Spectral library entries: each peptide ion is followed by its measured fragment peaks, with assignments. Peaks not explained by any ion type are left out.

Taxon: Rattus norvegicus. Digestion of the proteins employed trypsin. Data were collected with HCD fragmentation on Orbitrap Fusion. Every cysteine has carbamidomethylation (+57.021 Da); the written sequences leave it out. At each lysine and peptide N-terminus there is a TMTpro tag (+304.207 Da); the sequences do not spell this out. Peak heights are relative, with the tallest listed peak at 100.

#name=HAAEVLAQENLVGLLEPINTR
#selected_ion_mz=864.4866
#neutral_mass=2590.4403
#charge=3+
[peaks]
1467.816, 2 y13
1338.775, 4 y12
1224.732, 4 y11
1124.638, 3 b8
1111.647, 19 y10
1012.579, 45 y9
996.580, 16 b7
955.557, 7 y8
925.543, 25 b6
897.548, 2 a6
842.473, 19 y7
812.459, 31 b5
784.464, 3 a5
740.908, 13 b11++
732.397, 2 b11-NH3++
729.389, 15 y6
713.390, 27 b4
711.379, 3 y6-H2O
685.396, 3 a4
684.366, 13 b10++
675.855, 3 b10-NH3++
627.345, 20 b9++
618.833, 2 b9-NH3++
600.347, 64 y5
584.348, 12 b3
583.320, 11 y5-NH3
562.823, 16 b8++
513.311, 12 b2
498.794, 28 b7++
485.236, 2 int QENL
463.275, 40 b6++
454.270, 2 b6-H2O++
443.189, 4 int AQEN
442.274, 18 b1
426.235, 3 int PINT
414.279, 4 a1
413.240, 2 int AEVL
406.733, 100 b5++
397.728, 4 b5-H2O++
390.210, 6 y3
373.183, 9 y3-NH3
372.152, 11 int QEN
357.199, 99 b4++
357.178, 4 int ENL
354.141, 6 int QEN-H2O
339.166, 2 int ENL-H2O
329.146, 6 int AQE
325.187, 6 int PIN
313.187, 4 int LAQ
305.215, 3 cleaved tag
292.678, 17 b3++
284.197, 2 int VLA
276.167, 5 y2
270.181, 3 int LVG
259.140, 2 y2-NH3
258.109, 10 int QE
257.159, 11 b2++
244.093, 5 int EN
243.134, 3 int LE
240.098, 3 int QE-H2O
228.134, 4 int NL
226.082, 3 int EN-H2O
221.640, 5 b1++
216.098, 4 int NT
213.160, 2 int VL
211.144, 3 int PI
200.139, 4 int NL-CO
200.103, 10 int AQ
185.165, 2 int VL-CO
185.129, 3 int LA
183.149, 4 int PI-CO
175.119, 10 y1
158.092, 2 y1-NH3
ID confidence: very strong, 99%

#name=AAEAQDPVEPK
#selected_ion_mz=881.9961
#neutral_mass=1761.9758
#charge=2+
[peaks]
1387.744, 1 y10
1215.617, 12 b9
1187.625, 3 a9
1086.574, 9 b8
1058.579, 2 a8
988.564, 4 y6
987.506, 3 b7
890.454, 58 b6
873.536, 31 y5
873.429, 2 b6-NH3
872.444, 3 b6-H2O
855.525, 4 y5-H2O
776.484, 3 y4
775.427, 15 b5
747.433, 3 a5
677.415, 14 y3
659.405, 14 y3-H2O
647.368, 15 b4
619.373, 2 a4
576.331, 23 b3
548.373, 100 y2
548.336, 5 a3
451.320, 10 y1
447.289, 13 b2
419.294, 2 a2
376.252, 22 b1
348.257, 7 a1
326.171, 3 int PVE
315.130, 2 int AQD
305.215, 15 cleaved tag
201.087, 1 int AE
197.129, 2 int PV
169.134, 2 int PV-CO
ID confidence: very strong, 99%

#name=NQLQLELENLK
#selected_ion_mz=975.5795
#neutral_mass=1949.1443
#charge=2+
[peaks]
1387.755, 10 b9 iso1
1386.749, 7 b9
1273.717, 14 b8 iso1
1272.710, 10 b8
1162.699, 7 y7
1143.666, 5 b7
1049.615, 7 y6
1030.584, 25 b6
967.072, 6 precursor-NH3++
920.571, 16 y5
901.542, 17 b5
807.489, 17 y4
788.458, 49 b4
760.462, 9 a4
678.446, 28 y3
660.399, 42 b3
632.405, 17 a3
564.403, 25 y2
547.315, 63 b2
519.320, 17 a2
451.320, 100 y1
419.257, 50 b1
391.262, 11 a1
371.192, 4 int QLE
353.182, 5 int QLE-H2O
305.214, 49 cleaved tag
243.134, 6 int LE
242.150, 7 int QL
ID confidence: very strong, 99%

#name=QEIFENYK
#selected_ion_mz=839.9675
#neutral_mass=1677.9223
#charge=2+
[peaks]
1246.666, 6 y7
1228.618, 7 b7
1200.623, 8 a7
1118.618, 9 y6 iso1
1117.619, 7 y6
1065.552, 31 b6
1004.536, 32 y5
951.510, 38 b5
923.515, 11 a5
857.468, 27 y4
831.458, 12 precursor-NH3++
830.963, 5 precursor-H2O++
822.468, 32 b4
794.473, 13 a4
728.426, 45 y3
711.397, 5 y3-NH3
675.399, 74 b3
647.405, 35 a3
614.383, 43 y2
562.316, 100 b2
534.321, 23 a2
451.320, 94 y1
433.273, 68 b1
405.278, 17 a1
391.161, 9 int FEN
305.215, 76 cleaved tag
120.081, 5 immonium F
ID confidence: very strong, 99%

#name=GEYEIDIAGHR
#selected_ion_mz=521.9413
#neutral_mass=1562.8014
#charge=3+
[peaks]
1011.495, 19 b6
993.485, 1 b6-H2O
910.474, 4 y8
896.468, 2 b5
892.464, 2 y8-H2O
783.384, 82 b4
781.431, 21 y7
765.373, 2 b4-H2O
764.406, 2 y7-NH3
755.389, 19 a4
668.348, 73 y6
654.342, 68 b3
651.321, 7 y6-NH3
650.337, 3 y6-H2O
636.331, 3 b3-H2O
626.347, 20 a3
553.321, 52 y5
536.294, 5 y5-NH3
491.278, 100 b2
463.284, 16 a2
440.236, 74 y4
423.210, 11 y4-NH3
422.226, 2 y4-H2O
379.209, 2 int IAGH
369.199, 38 y3
362.236, 17 b1
358.161, 1 int EID
352.173, 11 y3-NH3
340.150, 3 int EID-H2O
334.678, 3 y6++
312.178, 7 y2
305.215, 7 cleaved tag
295.151, 10 y2-NH3
293.113, 6 int EY
277.164, 3 y5++
266.125, 7 int AGH
265.118, 4 int EY-CO
229.118, 11 int ID
220.622, 5 y4++
201.123, 19 int ID-CO
195.088, 11 int GH
185.103, 3 y3++
175.119, 45 y1
167.093, 4 int GH-CO
158.092, 8 y1-NH3
157.108, 2 y1-H2O
156.592, 2 y2++
136.076, 62 immonium Y
ID confidence: very strong, 99%